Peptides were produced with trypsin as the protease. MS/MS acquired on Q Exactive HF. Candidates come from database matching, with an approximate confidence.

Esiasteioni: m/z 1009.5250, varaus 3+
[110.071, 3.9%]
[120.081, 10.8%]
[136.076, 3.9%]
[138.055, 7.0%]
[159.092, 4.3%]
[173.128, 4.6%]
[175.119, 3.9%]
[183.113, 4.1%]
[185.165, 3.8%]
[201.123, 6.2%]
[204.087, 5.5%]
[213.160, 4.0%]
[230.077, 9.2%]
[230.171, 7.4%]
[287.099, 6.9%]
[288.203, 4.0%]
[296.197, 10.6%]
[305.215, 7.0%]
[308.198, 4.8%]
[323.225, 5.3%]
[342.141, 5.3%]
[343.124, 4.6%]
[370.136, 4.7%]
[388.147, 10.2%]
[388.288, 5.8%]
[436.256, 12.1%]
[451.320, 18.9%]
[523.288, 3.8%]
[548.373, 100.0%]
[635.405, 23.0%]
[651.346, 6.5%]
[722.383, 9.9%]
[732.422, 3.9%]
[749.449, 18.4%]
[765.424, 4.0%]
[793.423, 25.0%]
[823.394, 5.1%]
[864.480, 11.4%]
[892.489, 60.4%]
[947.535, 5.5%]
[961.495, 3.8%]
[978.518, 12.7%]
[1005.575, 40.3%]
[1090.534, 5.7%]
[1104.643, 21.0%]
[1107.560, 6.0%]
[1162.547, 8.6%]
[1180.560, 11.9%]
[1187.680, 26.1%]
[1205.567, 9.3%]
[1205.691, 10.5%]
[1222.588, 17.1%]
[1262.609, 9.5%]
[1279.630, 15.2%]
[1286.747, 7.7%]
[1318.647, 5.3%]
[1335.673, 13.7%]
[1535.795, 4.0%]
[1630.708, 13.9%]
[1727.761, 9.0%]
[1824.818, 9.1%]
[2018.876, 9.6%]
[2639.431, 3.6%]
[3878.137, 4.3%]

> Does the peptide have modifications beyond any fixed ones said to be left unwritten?
Yes, it has a TMTpro tag on K26.

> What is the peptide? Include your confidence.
{"DNGTPPLQSQAAVIVTVLDENDNSPK(tmtpro)": "99%"}

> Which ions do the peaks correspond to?
451.320 y1
548.373 y2
635.405 y3
749.449 y4
864.480 y5
978.518 y6
1107.560 y7
1222.588 y8
1335.673 y9
1535.795 y11
2639.431 y22
230.077 b2
287.099 b3
388.147 b4
823.394 b8
1180.560 b12
1279.630 b13
732.422 y4-17
961.495 y6-17
1090.534 y7-17
1205.567 y8-17
1318.647 y9-17
370.136 b4-18
1162.547 b12-18
1262.609 b13-17
173.128 int. VT-28
183.113 int. VT-18
185.165 int. VI-28
201.123 int. VT
213.160 int. VI
308.198 int. PPL
436.256 int. PPLQ
523.288 int. PPLQS
651.346 int. PPLQSQ
305.215 cleaved tag

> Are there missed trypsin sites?
No.